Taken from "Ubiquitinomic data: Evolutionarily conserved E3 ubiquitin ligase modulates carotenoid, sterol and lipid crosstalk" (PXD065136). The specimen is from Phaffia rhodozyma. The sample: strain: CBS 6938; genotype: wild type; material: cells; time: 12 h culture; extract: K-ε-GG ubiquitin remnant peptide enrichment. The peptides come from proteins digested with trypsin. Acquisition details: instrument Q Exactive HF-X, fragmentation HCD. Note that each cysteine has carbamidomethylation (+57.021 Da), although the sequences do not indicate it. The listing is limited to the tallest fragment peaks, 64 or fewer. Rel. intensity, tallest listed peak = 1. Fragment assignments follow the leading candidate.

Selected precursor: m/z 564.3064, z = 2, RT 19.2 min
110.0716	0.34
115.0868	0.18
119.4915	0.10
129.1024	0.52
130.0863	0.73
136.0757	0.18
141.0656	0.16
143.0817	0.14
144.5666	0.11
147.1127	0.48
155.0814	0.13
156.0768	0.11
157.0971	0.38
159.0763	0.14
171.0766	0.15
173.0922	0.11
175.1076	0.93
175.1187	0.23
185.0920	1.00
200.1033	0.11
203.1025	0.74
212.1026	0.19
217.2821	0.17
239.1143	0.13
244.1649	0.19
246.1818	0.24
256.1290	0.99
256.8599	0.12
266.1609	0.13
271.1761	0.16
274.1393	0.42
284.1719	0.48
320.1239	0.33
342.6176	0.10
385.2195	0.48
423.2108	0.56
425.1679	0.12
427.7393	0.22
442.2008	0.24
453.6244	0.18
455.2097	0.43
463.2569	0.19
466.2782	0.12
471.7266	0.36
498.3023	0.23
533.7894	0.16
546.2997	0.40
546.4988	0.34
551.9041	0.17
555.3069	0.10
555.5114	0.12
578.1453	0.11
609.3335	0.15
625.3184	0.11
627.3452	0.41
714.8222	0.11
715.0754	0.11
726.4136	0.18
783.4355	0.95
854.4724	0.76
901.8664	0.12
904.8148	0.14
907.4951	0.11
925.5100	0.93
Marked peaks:
y1 147.1127
y2 284.1719
y3 385.2195
y4 498.3023
y5 627.3452
y6 726.4136
y7 783.4355
y8 854.4724
y8++ 427.7393
y9 925.5100
y9++ 463.2569
b2 203.1025
b3 274.1393
y1-H2O 129.1024
y1-NH3 130.0863
y2-H2O 266.1609
y5-H2O 609.3335
y9-H2O 907.4951
b2-H2O 185.0920
b3-H2O 256.1290
a2 175.1076
internal AA-CO 115.0868
internal AA 143.0817
internal TA-H2O 155.0814
internal GV 157.0971
internal TA 173.0922
internal AAG 200.1033
internal TH 239.1143
immonium H 110.0716
Call: TTAAGVEITHK
Confidence: 0.99
Elemental formula: C48H82N14O17
Calculated monoisotopic mass: 1126.5982 Da
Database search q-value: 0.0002
Neutral mass: 1126.598 Da
Stretches of unproven order: none